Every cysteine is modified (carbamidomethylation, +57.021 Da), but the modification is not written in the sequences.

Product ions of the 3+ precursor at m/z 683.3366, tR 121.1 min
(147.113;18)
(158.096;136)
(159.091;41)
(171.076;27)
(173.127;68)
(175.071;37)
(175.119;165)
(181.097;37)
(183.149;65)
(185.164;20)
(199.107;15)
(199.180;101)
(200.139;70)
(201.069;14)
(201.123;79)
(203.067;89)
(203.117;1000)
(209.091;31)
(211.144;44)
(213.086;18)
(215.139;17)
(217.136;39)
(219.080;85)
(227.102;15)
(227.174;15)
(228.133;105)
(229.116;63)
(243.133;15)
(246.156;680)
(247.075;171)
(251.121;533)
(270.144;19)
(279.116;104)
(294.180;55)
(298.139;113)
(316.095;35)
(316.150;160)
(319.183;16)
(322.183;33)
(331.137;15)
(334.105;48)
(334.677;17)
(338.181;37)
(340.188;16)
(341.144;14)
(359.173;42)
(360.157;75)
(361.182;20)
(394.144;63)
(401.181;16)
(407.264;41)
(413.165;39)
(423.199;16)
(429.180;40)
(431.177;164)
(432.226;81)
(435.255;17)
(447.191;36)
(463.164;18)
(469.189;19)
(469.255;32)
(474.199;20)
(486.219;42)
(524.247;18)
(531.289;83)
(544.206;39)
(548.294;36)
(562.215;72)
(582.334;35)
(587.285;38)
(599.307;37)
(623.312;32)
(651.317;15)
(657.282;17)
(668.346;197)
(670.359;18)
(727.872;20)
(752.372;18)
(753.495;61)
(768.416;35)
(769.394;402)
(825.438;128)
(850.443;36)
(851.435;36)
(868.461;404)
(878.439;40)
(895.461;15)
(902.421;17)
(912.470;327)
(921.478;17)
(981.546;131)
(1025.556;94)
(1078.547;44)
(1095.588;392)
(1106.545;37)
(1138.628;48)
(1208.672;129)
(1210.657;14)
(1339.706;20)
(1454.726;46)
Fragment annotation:
| m/z | ion |
|---|---|
| 173.13 | internal-SL-CO |
| 175.07 | internal-DS-CO |
| 175.12 | y1 |
| 181.10 | y3++ |
| 200.14 | internal-IN-CO |
| 201.12 | internal-SL |
| 203.07 | internal-DS |
| 219.08 | internal-MD-CO |
| 228.13 | internal-IN |
| 229.12 | internal-LD |
| 246.16 | y2 |
| 247.08 | internal-MD |
| 251.12 | a2 |
| 279.12 | b2 |
| 298.14 | internal-DSL-H2O |
| 316.10 | internal-MDS-H2O |
| 316.15 | internal-DSL |
| 334.11 | internal-MDS |
| 334.68 | y6++ |
| 338.18 | internal-VTH |
| 359.17 | internal-MIN |
| 360.16 | internal-LDM |
| 361.18 | y3 |
| 394.14 | b3 |
| 423.20 | internal-HVAD |
| 431.18 | internal-DSLD |
| 447.19 | internal-MDSL |
| 463.16 | b4-H2O |
| 474.20 | internal-DMIN |
| 531.29 | y5 |
| 548.29 | y10++ |
| 651.32 | y6-NH3 |
| 668.35 | y6 |
| 670.36 | y12++ |
| 727.87 | y13++ |
| 752.37 | y7-NH3 |
| 769.39 | y7 |
| 851.44 | y8-NH3 |
| 868.46 | y8 |
| 981.55 | y9 |
| 1095.59 | y10 |
| 1208.67 | y11 |
| 1339.71 | y12 |
Putative IDs:
1) FMDSLDMINIVTHVADAR	99%
Modifications: none; Formula: C88H142N24O28S2; Precursor error: +0.6 ppm; Intensity explained: 60%; Bond coverage: 14 of 17; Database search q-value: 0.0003; Neutral mass: 2046.988 Da; Order not shown by the fragments: F1-M2, S4-L5, V14-A15

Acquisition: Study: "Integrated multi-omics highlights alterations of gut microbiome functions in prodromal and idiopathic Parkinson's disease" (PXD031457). Sample conditions: organism: human gut metagenome; material: feces. Peptides were generated by digestion with trypsin. Instrument: Q Exactive HF.